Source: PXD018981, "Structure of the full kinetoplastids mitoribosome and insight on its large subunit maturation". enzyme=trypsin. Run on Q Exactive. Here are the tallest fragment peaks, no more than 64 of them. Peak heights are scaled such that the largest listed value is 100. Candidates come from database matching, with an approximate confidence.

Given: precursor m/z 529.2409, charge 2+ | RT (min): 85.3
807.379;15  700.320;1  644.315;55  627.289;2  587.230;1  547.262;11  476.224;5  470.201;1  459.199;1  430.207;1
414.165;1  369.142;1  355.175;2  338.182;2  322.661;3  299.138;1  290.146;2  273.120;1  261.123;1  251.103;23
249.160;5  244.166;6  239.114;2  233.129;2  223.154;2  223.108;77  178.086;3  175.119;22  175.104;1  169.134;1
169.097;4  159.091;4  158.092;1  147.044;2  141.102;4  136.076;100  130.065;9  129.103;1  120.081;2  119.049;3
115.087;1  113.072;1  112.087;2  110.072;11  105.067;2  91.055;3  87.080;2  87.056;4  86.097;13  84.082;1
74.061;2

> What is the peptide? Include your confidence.
SYYPAWDR
Match confidence: secure, 99%

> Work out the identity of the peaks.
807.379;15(y6+)  700.320;1(unknown)  644.315;55(y5+)  627.289;2(y5-NH3+)  587.230;1(unknown)  547.262;11(y4+)  476.224;5(y3+)  470.201;1(PAWD internal)  459.199;1(y3-NH3+)  430.207;1(unknown)
414.165;1(b3+)  369.142;1(unknown)  355.175;2(PAW internal)  338.182;2(unknown)  322.661;3(y5++)  299.138;1(unknown)  290.146;2(y2+)  273.120;1(y2-NH3+)  261.123;1(YP internal)  251.103;23(b2+)
249.160;5(unknown)  244.166;6(unknown)  239.114;2(unknown)  233.129;2(YP-CO internal)  223.154;2(unknown)  223.108;77(a2+)  178.086;3(unknown)  175.119;22(y1+)  175.104;1(unknown)  169.134;1(unknown)
169.097;4(PA internal)  159.091;4(immonium W)  158.092;1(y1-NH3+)  147.044;2(unknown)  141.102;4(PA-CO internal)  136.076;100(immonium Y)  130.065;9(unknown)  129.103;1(unknown)  120.081;2(unknown)  119.049;3(unknown)
115.087;1(unknown)  113.072;1(unknown)  112.087;2(immonium R-NH3)  110.072;11(unknown)  105.067;2(unknown)  91.055;3(unknown)  87.080;2(unknown)  87.056;4(unknown)  86.097;13(unknown)  84.082;1(unknown)
74.061;2(unknown)

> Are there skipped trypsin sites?
Missed cleavages: none.